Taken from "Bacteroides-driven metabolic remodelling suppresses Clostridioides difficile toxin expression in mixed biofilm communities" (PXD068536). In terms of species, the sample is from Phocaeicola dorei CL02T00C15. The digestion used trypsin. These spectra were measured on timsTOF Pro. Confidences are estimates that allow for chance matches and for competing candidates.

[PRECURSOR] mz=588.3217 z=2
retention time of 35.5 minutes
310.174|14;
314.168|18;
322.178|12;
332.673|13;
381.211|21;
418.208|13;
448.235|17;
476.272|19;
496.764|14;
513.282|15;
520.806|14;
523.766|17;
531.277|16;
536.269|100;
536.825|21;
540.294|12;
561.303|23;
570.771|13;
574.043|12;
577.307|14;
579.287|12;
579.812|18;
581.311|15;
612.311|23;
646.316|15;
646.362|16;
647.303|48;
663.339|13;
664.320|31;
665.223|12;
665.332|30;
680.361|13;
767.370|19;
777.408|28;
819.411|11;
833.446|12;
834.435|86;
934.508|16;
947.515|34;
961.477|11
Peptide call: EVIGIQPEYK
Match confidence: firm, 99%
Observed mass: 1174.629 Da
Assigned peaks:
310.174|14 [y2+];
314.168|18 [?];
322.178|12 [?];
332.673|13 [y5++];
381.211|21 [b4-H2O+];
418.208|13 [?];
448.235|17 [?];
476.272|19 [?];
496.764|14 [?];
513.282|15 [?];
520.806|14 [?];
523.766|17 [?];
531.277|16 [?];
536.269|100 [y4+];
536.825|21 [?];
540.294|12 [?];
561.303|23 [?];
570.771|13 [?];
574.043|12 [?];
577.307|14 [?];
579.287|12 [?];
579.812|18 [precursor-NH3++];
581.311|15 [?];
612.311|23 [?];
646.316|15 [y5-H2O+];
646.362|16 [?];
647.303|48 [y5-NH3+];
663.339|13 [?];
664.320|31 [y5+];
665.223|12 [?];
665.332|30 [?];
680.361|13 [?];
767.370|19 [?];
777.408|28 [y6+];
819.411|11 [?];
833.446|12 [?];
834.435|86 [y7+];
934.508|16 [?];
947.515|34 [y8+];
961.477|11 [?]